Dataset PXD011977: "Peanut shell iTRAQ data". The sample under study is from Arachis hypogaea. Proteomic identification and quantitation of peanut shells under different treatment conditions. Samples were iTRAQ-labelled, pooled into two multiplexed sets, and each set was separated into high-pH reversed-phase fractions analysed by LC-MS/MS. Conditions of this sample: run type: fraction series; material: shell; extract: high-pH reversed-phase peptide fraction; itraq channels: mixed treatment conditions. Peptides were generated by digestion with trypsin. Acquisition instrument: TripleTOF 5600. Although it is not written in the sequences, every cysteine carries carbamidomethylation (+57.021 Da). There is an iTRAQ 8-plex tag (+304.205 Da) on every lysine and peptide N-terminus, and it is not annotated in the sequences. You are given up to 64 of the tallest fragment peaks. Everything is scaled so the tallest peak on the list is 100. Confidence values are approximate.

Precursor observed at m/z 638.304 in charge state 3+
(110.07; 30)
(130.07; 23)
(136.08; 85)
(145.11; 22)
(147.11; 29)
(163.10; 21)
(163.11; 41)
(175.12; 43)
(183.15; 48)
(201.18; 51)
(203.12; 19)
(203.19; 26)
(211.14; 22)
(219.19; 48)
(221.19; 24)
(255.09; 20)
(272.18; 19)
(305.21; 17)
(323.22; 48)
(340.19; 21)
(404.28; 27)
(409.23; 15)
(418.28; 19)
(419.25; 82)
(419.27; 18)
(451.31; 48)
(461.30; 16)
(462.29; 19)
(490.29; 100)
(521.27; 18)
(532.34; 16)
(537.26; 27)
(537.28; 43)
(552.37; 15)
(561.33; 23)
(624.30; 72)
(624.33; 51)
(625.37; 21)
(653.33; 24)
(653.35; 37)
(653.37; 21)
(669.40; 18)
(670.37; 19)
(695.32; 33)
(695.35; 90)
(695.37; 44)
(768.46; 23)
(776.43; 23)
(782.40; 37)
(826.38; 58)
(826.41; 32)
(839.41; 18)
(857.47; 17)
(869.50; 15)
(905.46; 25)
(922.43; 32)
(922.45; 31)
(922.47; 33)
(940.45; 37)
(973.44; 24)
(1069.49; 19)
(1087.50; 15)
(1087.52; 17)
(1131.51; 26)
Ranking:
1) NAYEGTFMASGGFTR, probability 0.99
Matched intensity: 41%
Protein's organism: Arachis hypogaea
Fragment assignments:
(110.07; 30) <unknown>
(130.07; 23) <unknown>
(136.08; 85) <imm(Y)>
(145.11; 22) <unknown>
(147.11; 29) <unknown>
(163.10; 21) <unknown>
(163.11; 41) <unknown>
(175.12; 43) <y1+>
(183.15; 48) <unknown>
(201.18; 51) <unknown>
(203.12; 19) <unknown>
(203.19; 26) <unknown>
(211.14; 22) <unknown>
(219.19; 48) <unknown>
(221.19; 24) <unknown>
(255.09; 20) <unknown>
(272.18; 19) <unknown>
(305.21; 17) <unknown>
(323.22; 48) <unknown>
(340.19; 21) <unknown>
(404.28; 27) <unknown>
(409.23; 15) <unknown>
(418.28; 19) <unknown>
(419.25; 82) <b1+>
(419.27; 18) <unknown>
(451.31; 48) <unknown>
(461.30; 16) <unknown>
(462.29; 19) <a2+>
(490.29; 100) <b2+>
(521.27; 18) <unknown>
(532.34; 16) <unknown>
(537.26; 27) <unknown>
(537.28; 43) <y5+>
(552.37; 15) <unknown>
(561.33; 23) <unknown>
(624.30; 72) <y6+>
(624.33; 51) <unknown>
(625.37; 21) <a3+>
(653.33; 24) <unknown>
(653.35; 37) <b3+>
(653.37; 21) <unknown>
(669.40; 18) <unknown>
(670.37; 19) <unknown>
(695.32; 33) <unknown>
(695.35; 90) <y7+>
(695.37; 44) <unknown>
(768.46; 23) <unknown>
(776.43; 23) <unknown>
(782.40; 37) <b4+>
(826.38; 58) <y8+>
(826.41; 32) <unknown>
(839.41; 18) <b5+>
(857.47; 17) <unknown>
(869.50; 15) <unknown>
(905.46; 25) <unknown>
(922.43; 32) <unknown>
(922.45; 31) <b6-H2O+>
(922.47; 33) <unknown>
(940.45; 37) <b6+>
(973.44; 24) <y9+>
(1069.49; 19) <unknown>
(1087.50; 15) <unknown>
(1087.52; 17) <b7+>
(1131.51; 26) <y11+>